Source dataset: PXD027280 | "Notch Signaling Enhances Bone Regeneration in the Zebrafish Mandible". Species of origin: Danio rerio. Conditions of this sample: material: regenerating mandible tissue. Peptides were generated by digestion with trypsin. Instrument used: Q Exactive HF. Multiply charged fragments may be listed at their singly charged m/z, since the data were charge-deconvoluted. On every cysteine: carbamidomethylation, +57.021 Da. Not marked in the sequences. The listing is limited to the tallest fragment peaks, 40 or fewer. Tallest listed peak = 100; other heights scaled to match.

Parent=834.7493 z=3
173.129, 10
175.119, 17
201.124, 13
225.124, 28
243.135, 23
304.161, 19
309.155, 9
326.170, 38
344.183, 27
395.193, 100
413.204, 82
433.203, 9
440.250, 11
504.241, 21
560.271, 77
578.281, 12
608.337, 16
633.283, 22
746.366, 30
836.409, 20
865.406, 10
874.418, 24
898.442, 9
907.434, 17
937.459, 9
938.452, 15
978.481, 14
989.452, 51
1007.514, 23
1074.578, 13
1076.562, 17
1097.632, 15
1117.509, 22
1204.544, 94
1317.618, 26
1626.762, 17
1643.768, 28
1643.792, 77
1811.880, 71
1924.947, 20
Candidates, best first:
1. [Acetyl]-SLTSFLPAPTQLSQDQLEAEER: 99%
Modified residues: acetylation on the N-terminus | Formula: C108H172N28O40 | Precursor mass error: -1.0 ppm | Intensity explained: 74% | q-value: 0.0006 | Protein match: SNW domain-containing protein 1 (snw1, Q6DRP3) | Measured neutral mass: 2501.226 Da | Stretches of unproven order: S1-L2, S4-F5, P7-A8, P9-Q11
Peak identities:
ion	m/z
y1	175.119
y2	304.161
y3	433.203
y4	504.241
y5	633.283
y6	746.366
y7	874.418
y8	989.452
y9	1117.509
y10	1204.544
y11	1317.618
y14	1643.792
y16	1811.880
y17	1924.947
b2	243.135
b3	344.183
b5	578.281
y14-NH3	1626.762
b2-H2O	225.124
b3-H2O	326.170
b4-H2O	413.204
b5-H2O	560.271
internal LS-CO	173.129
internal LS	201.124
internal PTQL	440.250
internal PAPTQL	608.337